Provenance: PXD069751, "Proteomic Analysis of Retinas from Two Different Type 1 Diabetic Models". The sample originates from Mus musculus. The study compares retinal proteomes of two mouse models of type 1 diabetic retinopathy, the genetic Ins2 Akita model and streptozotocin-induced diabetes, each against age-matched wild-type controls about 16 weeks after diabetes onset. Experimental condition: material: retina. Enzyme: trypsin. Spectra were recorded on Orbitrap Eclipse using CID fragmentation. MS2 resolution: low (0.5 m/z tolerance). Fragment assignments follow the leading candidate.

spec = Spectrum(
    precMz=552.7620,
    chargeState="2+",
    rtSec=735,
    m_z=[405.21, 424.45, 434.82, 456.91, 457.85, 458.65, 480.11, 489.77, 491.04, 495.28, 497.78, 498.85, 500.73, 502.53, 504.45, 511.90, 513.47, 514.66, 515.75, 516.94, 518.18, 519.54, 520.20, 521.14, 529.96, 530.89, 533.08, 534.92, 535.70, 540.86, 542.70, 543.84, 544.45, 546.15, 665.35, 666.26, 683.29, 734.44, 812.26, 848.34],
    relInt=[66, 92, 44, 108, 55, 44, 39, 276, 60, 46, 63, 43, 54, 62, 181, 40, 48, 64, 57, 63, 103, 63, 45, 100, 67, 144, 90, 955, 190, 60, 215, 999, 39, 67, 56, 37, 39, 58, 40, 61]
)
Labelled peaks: 405.21 [y3]; 518.18 [y4]; 734.44 [y6]; 848.34 [y7]; 683.29 [b6-NH3]; 812.26 [b7-NH3]; 543.84 [precursor-H2O²⁺]
Proposed peptides:
1. QQNSELEEK - confident
PTMs: none
Theoretical neutral mass: 1103.5095 Da
Mass error: -0.0 ppm
Share of listed intensity explained: 28%
Backbone bonds with an ion: 4 of 8
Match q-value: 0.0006
Protein: Golgin subfamily A member 2 (Golga2, Q921M4)